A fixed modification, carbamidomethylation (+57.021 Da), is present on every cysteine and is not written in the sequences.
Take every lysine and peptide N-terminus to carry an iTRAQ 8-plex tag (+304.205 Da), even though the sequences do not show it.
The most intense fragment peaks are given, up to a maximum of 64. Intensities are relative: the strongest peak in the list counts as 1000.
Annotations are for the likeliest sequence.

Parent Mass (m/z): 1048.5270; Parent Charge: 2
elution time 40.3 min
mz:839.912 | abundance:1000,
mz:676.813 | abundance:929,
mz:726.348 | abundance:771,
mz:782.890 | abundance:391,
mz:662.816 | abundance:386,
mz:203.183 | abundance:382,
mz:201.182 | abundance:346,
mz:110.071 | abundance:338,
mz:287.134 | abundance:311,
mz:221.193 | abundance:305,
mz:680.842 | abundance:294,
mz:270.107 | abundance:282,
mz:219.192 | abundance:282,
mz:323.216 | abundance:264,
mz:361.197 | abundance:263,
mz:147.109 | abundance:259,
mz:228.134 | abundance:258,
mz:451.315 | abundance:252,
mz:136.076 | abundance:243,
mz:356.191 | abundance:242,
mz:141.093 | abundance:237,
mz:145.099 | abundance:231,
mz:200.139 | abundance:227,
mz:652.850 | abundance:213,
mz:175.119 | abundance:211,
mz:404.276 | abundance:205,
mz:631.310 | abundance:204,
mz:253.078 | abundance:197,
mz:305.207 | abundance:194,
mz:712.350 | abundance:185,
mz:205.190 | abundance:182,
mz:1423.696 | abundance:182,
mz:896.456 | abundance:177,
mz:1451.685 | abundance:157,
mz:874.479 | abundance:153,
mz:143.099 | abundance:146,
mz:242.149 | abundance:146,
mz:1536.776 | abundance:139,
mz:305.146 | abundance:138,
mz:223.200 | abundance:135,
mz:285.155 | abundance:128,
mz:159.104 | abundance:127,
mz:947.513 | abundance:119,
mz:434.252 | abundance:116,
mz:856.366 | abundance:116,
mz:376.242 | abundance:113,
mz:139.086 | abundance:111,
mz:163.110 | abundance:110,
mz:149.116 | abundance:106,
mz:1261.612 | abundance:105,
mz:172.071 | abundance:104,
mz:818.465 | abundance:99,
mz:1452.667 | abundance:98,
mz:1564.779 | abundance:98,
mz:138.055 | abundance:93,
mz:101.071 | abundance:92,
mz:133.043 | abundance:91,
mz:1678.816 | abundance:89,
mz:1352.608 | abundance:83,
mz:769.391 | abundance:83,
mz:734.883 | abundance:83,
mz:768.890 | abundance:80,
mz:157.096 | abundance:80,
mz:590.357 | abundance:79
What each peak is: 305.146 = y3 | 434.252 = b1 | 590.357 = b2 | 818.465 = b4 | 947.513 = b5 | 1352.608 = b9 | 676.813 = b9²⁺ | 1451.685 = b10 | 726.348 = b10²⁺ | 1564.779 = b11 | 782.890 = b11²⁺ | 1678.816 = b12 | 839.912 = b12²⁺ | 896.456 = b13²⁺ | 287.134 = y3-H2O | 1423.696 = a10 | 1536.776 = a11 | 356.191 = NIQ internal | 101.071 = imm. Q | 133.043 = imm. C(cam)
Candidates:
- ERVEEMGGCVINIQGT [near certain, 99%]
Precursor error: +2.4 ppm; Backbone bonds with an ion: 9 of 15; Protein: Protein phosphatase 1E (C7M84_001077, A0A423TUP9); Residues: 241-256; Taxon: Penaeus vannamei; Cleavage: one end was not made by the enzyme; Order not fixed by the main ion series: V3-E4, M6-C9, Q14-T16

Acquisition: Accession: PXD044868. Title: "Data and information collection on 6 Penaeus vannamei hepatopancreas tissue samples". Species of origin: Penaeus vannamei. Conditions of this sample: material: hepatopancreas; treatment: white spot syndrome virus infection; time: 12 h post infection. Digested with trypsin. MS/MS acquired on Q Exactive HF.